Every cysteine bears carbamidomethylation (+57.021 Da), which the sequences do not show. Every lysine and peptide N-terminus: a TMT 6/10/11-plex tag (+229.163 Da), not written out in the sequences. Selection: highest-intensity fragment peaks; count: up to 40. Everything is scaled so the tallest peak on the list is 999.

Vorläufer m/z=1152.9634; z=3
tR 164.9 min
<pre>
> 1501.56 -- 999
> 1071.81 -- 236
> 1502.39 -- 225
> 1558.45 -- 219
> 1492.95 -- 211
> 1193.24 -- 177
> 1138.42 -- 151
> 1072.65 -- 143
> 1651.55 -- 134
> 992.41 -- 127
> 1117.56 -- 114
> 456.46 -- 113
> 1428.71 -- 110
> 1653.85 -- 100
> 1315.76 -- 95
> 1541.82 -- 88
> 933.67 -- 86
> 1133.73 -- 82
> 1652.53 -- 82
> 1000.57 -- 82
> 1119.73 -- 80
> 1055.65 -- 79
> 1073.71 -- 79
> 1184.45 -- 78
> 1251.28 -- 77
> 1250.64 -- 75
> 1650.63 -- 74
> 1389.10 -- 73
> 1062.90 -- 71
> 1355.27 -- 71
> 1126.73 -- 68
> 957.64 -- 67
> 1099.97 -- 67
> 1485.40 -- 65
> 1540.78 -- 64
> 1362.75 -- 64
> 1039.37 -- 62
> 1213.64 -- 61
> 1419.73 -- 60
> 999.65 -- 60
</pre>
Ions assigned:
- 1213.64: y8
- 1540.78: y12
- 1653.85: y13 +I
- 1071.81: y17^2+
- 1193.24: y19^2+ +QD
- 1250.64: y20^2+ +D
- 1389.10: y22^2+ +YL
- 1501.56: y24^2+ +PQ
- 456.46: b2 +LL
- 957.64: b6
- 1315.76: b9 +DQD
- 1055.65: b7-17
- 933.67: y6 or y15^2+
- 1428.71: b10 or b23^2+
Sequences that fit:
1. LLPQYLDQDLYIVINGGVEETTELLK with a sodium ion in place of a proton (+21.982 Da) (unlocalised) (weak, 40%)
2. something else (weak, 60%)
Precursor neutral mass: 3455.868 Da

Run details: The biological source of the sample is Homo sapiens. The enzyme used for digestion was trypsin. Instrument used: Orbitrap Fusion Lumos. Fragmentation used: CID. Fragments were measured at unit resolution, so match them within 0.5 m/z.